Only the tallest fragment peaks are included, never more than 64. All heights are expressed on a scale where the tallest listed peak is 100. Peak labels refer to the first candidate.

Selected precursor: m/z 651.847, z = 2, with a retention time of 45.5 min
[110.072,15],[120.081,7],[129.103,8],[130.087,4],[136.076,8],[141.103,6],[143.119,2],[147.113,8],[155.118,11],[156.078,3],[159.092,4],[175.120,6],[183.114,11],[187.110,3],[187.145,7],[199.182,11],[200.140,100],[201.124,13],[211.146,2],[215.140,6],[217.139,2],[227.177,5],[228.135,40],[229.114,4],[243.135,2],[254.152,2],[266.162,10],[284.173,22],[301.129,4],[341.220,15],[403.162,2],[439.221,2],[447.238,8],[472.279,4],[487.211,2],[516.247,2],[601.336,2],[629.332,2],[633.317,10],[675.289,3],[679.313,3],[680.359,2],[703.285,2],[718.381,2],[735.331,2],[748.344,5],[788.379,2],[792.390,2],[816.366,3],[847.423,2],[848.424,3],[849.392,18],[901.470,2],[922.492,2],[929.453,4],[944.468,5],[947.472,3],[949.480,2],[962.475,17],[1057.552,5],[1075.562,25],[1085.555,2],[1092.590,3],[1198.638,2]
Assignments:
147.113: y1 +K
284.173: y2 +H
447.238: y3 +Y
633.317: y4 +W
748.344: y5 +D
849.392: y6 +T
962.475: y7 +L
1075.562: y8 +L
228.135: b2 +NI
341.220: b3 +L
129.103: y1-H2O
130.087: y1-NH3
266.162: y2-H2O
944.468: y7-H2O
1057.552: y8-H2O
200.140: a2
187.145: internal-LT-CO
199.182: internal-IL-CO
215.140: internal-LT
227.177: internal-IL
301.129: internal-YH
403.162: internal-TDW
487.211: internal-WYH
516.247: internal-LTDW
110.072: imm(H)
136.076: imm(Y)
159.092: imm(W)
Likeliest peptide: NILLTDWYHK
Est. probability: 0.99
Explained intensity: 74%
Bond coverage: 8 of 9
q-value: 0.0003
Neutral mass: 1301.679 Da

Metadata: Enzyme: trypsin. Fragmented by HCD.